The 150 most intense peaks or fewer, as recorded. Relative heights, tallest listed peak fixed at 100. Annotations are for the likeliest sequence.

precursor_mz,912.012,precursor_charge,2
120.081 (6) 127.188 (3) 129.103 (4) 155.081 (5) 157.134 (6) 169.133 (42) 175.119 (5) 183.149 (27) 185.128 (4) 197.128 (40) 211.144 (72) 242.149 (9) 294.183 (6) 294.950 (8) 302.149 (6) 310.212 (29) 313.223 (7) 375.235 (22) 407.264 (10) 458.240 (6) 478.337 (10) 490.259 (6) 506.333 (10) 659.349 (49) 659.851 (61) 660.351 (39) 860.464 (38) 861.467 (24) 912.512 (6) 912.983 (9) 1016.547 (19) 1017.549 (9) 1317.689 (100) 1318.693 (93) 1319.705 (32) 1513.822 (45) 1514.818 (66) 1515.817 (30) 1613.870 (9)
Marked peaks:
m/z 175.119: y1 +R
m/z 375.235: y3 +SL
m/z 490.259: y4 +D
m/z 860.464: y7 +WAL
m/z 1016.547: y9 +GV
m/z 1317.689: y12 +PGF
m/z 659.349: y12++
m/z 1513.822: y14 +PV
m/z 211.144: b2 +IP
m/z 310.212: b3 +V
m/z 407.264: b4 +P
m/z 506.333: b5 +V
m/z 183.149: a2
m/z 478.337: a5
m/z 155.081: int PG
m/z 157.134: int AL-CO
m/z 169.133: int PV-CO
m/z 185.128: int AL
m/z 197.128: int PV
m/z 294.183: int PVP
m/z 302.149: int PGF
m/z 458.240: int PGFGV
m/z 120.081: Imm-F
m/z 659.851: y12++ isotope
m/z 660.351: y12++ 2nd isotope
m/z 861.467: y7 isotope
m/z 1017.549: y9 isotope
m/z 1318.693: y12 isotope
m/z 1319.705: y12 2nd isotope
m/z 1514.818: y14 isotope
m/z 1515.817: y14 2nd isotope
Leading candidate: IPVPVPGFGVWALDSLR [99%]
Bond coverage: 9 of 16
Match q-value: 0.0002
Species: Mycobacterium tuberculosis
Neutral mass: 1822.009 Da
Order not shown by the fragments: I1-P2, P6-F8, G9-V10, W11-L13, S15-L16

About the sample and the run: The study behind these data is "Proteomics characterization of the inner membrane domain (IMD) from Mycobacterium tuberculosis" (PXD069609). The sample is from Mycobacterium tuberculosis TBR27. Membrane fractions pelleted, SDS-PAGE short run, in-gel trypsin digestion; nanoLC on C18 column, 150 min gradient, Q Exactive DDA, HCD. Sample conditions: material: inner membrane domain fraction; medium: Middlebrook 7H9 with OADC. The digestion used trypsin. Run on Q Exactive.